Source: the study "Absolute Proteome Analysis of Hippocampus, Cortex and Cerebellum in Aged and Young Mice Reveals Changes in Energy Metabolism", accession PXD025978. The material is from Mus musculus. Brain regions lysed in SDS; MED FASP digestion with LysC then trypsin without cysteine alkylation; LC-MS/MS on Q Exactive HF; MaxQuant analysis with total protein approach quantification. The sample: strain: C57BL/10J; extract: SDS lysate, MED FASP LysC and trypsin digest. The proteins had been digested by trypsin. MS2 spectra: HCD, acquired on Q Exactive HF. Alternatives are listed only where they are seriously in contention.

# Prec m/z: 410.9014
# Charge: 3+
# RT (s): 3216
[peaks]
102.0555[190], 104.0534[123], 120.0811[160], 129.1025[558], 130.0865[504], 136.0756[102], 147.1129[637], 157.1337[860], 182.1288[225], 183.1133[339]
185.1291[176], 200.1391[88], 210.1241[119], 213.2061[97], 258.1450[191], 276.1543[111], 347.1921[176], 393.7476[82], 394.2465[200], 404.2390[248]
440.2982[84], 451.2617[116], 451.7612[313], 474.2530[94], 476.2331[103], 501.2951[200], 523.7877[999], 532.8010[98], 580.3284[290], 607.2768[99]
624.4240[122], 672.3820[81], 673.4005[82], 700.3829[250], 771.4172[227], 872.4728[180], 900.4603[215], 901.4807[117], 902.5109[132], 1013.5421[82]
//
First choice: ALVRLAMEAEK, high, 99%
Molecular formula: C53H95N15O16S
Precursor mass error: +1.8 ppm
Share of listed intensity explained: 59%
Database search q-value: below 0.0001
Taxon: Mus musculus
Observed mass: 1229.682 Da
Ion assignments: imm(E) at 102.0555; imm(M) at 104.0534; y1-H2O at 129.1025; y1-NH3 at 130.0865; y1 at 147.1129; a2 at 157.1337; b2 at 185.1291; y2-H2O at 258.1450; y2 at 276.1543; y3 at 347.1921; b4 at 440.2982; y8²⁺ at 474.2530; y4 at 476.2331; y9²⁺ at 523.7877; y10²⁺ at 580.3284; y5 at 607.2768; b6 at 624.4240